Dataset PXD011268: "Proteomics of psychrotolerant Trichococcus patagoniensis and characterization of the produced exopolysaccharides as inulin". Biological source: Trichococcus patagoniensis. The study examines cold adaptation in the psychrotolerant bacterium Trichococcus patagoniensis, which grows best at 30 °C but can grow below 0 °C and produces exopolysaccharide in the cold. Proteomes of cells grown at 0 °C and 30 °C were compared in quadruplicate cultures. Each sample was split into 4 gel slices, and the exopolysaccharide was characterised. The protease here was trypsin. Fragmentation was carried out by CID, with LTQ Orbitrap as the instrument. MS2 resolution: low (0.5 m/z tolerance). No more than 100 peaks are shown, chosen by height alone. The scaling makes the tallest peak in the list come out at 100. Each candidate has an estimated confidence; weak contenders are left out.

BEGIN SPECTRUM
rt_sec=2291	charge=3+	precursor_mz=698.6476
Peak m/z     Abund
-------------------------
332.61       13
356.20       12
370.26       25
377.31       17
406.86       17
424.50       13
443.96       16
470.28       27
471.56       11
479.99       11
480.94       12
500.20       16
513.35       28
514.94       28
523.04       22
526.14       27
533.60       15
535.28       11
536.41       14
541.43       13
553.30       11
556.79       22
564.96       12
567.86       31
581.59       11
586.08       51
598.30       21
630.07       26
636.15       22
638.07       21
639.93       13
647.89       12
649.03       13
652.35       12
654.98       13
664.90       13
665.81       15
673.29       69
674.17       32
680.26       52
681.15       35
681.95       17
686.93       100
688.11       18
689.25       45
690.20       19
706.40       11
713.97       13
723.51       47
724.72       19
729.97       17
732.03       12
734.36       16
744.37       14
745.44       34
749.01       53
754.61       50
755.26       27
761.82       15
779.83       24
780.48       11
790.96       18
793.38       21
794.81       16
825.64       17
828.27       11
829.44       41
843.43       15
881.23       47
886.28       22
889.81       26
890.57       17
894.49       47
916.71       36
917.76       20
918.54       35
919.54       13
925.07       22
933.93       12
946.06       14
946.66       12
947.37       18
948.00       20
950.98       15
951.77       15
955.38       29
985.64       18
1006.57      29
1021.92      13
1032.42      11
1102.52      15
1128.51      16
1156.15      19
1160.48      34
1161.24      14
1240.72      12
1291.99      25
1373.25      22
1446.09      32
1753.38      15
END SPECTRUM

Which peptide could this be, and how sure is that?
  GQEEAAYSEGFNYIQTMR, confident

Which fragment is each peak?
  673.29 y11^2+
  749.01 b7
  586.08 b6
  754.61 y12^2+
  723.51 b13^2+
  894.49 b16^2+
  514.94 b5
  630.07 y5-H2O or y10^2+
  925.07 y7
  406.86 y3
  825.64 y14^2+
  443.96 b4
  564.96 y9^2+
  732.03 b7-NH3